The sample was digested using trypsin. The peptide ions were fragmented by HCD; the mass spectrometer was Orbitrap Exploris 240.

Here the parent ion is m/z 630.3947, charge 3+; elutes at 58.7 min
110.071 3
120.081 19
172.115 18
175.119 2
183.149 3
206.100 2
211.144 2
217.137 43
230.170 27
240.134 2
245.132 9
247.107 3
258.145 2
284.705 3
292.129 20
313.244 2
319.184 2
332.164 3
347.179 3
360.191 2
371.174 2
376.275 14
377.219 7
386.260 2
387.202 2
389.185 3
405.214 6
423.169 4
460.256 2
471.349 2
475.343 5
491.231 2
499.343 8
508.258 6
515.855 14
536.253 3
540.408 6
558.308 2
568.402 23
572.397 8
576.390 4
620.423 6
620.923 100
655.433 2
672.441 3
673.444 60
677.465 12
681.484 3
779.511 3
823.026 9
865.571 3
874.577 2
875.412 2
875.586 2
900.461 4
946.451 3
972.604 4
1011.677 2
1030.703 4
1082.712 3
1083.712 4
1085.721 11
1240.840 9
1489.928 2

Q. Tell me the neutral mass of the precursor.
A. Take the m/z, subtract 1.00728, multiply what remains by 3, and you get 1888.162 Da.

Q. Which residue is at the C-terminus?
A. K = lysine.

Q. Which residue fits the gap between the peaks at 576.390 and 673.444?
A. Observed difference: 97.054. Matching residue: proline (P). Residue mass: 97.053.

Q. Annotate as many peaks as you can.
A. y1 +K(tmt) 376.275, y2 +V 475.343, y3 +T 576.390, y4 +P 673.444, y5 +K(tmt) 1030.703, y5^2+ 515.855, y6^2+ +L 572.397, y7 +P 1240.840, y7^2+ 620.923, y8^2+ +I 677.465, y10^2+ +GF 779.511, y11^2+ +S 823.026, b2 +ML 245.132, b3 +S 332.164, b4 +G 389.185, b5 +F 536.253, y4-18 655.433, b4-18 371.174, a2 217.137, a5 508.258, int(IP-28) 183.149, int(IP) 211.144, int(LSG-18) 240.134, int(LSG) 258.145, int(SGF) 292.129, int(LSGF) 405.214, int(LK(tmt)) 471.349, int(PLK(tmt)) 568.402, int(IPLK(tmt)) 681.484, int(PLK(tmt)PTV) 865.571, F immonium 120.081, whole tag 230.170

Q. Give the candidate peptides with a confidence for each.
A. MLSGFIPLK(tmt)PTVK(tmt)
Reliability: confident
Other contenders: none

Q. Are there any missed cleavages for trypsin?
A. No site was missed.

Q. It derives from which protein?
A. Murinoglobulin-1 (Mug1, P28665), residues 1387 to 1399; the same sequence is also encoded elsewhere (other genes: 2).

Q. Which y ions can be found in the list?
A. y1, y2, y3, y4, y5, y6, y7, y8, y10 and y11.